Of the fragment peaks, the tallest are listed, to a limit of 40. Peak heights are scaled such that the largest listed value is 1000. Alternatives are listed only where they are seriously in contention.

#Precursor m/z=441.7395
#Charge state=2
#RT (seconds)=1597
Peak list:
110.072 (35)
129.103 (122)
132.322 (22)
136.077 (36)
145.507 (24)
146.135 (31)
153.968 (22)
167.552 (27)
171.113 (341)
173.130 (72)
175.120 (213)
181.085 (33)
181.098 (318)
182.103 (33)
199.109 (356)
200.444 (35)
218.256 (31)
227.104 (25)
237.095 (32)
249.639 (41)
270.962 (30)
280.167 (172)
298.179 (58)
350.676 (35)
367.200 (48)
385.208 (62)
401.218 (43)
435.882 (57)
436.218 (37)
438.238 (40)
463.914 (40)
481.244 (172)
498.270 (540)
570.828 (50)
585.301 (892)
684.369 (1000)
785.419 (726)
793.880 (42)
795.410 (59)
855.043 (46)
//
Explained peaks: 175.12 [y1], 401.22 [y3], 498.27 [y4], 249.64 [y4 2+], 585.30 [y5], 684.37 [y6], 785.42 [y7], 199.11 [b2], 298.18 [b3], 385.21 [b4], 481.24 [y4-NH3], 181.10 [b2-H2O], 280.17 [b3-H2O], 367.20 [b4-H2O], 171.11 [a2], 227.10 [internal PE], 182.10 [b2-H2O iso1]
Possible identities:
  PTVSPPER, secure
Modified residues: none
Molecular formula: C38H63N11O13
Calculated mass: 881.4607 Da
Precursor error: +4.3 ppm
Intensity explained: 84%
Protein: PDZ domain-containing protein MAGIX (MAGIX, Q9H6Y5)
Protein's organism: Homo sapiens
Observed mass: 881.464 Da
Order taken from the database: P6-E7

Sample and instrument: Source species: Homo sapiens. Precursor fragmentation: HCD.